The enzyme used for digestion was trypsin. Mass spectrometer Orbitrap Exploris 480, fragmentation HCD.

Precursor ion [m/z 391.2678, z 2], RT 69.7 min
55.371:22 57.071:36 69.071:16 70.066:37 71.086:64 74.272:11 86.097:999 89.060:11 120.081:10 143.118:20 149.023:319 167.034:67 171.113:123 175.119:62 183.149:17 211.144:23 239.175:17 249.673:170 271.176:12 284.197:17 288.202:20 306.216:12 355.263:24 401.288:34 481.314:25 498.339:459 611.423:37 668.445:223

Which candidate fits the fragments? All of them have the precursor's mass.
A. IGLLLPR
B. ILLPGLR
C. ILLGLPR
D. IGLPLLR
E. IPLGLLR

Which one? D, IGLPLLR.

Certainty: confident, 99%
Annotation:
imm P: 70.07
imm L/I: 86.10
a2: 143.12
b2: 171.11
y1: 175.12
internal LP-CO: 183.15
internal LP: 211.14
y4²⁺: 249.67
y2-NH3: 271.18
b3: 284.20
y2: 288.20
y5²⁺: 306.22
y3: 401.29
y4-NH3: 481.31
y4: 498.34
y5: 611.42
y6: 668.45